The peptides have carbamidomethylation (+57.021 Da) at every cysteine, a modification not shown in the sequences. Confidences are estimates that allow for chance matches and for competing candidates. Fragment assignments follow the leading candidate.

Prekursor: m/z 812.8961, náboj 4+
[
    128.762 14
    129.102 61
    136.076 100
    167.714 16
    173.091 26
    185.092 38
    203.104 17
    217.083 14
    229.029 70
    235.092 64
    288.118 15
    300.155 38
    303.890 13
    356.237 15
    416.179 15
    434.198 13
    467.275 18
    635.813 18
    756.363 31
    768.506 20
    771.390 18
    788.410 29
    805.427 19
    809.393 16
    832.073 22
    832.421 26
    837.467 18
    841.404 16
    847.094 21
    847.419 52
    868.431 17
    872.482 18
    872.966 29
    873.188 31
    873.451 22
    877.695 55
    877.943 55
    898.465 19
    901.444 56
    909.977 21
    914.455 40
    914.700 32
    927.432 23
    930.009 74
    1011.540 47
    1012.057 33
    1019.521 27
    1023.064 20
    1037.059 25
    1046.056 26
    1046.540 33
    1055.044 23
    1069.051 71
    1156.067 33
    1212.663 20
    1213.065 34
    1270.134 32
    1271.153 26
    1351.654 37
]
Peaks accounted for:
235.092	y2 +TD
356.237	b3 +KRA
872.482	b15++
930.009	b16++ +D
1011.540	b17++ +Y
1156.067	b19++ +CE
1270.134	b21++ +NN
847.094	b21+++
1351.654	b22++ +Y
901.444	b22+++
217.083	y2-H2O
288.118	y3-H2O
416.179	y4-H2O
136.076	Imm-Y
Candidate: KRALIESYQNLTRVADYCENNYIQATD (prob. 90%)
Chemical formula: C139H218N40O48S
Theoretical neutral mass: 3247.5568 Da
Precursor mass error: -0.5 ppm
Cleavages seen: 8 of 26
Order not shown by the fragments: K1-A3, L4-A15, C18-E19, I23-A25, T26-D27

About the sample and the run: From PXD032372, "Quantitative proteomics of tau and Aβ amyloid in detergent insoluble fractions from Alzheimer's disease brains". The sample is from Homo sapiens. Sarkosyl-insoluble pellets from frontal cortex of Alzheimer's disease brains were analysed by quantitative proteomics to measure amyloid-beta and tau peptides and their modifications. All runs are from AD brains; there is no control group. Recorded for this sample: material: frontal cortex; clinical group: Alzheimer's disease. The protease used was Lys-N. MS instrument: Orbitrap Eclipse | fragmentation: HCD.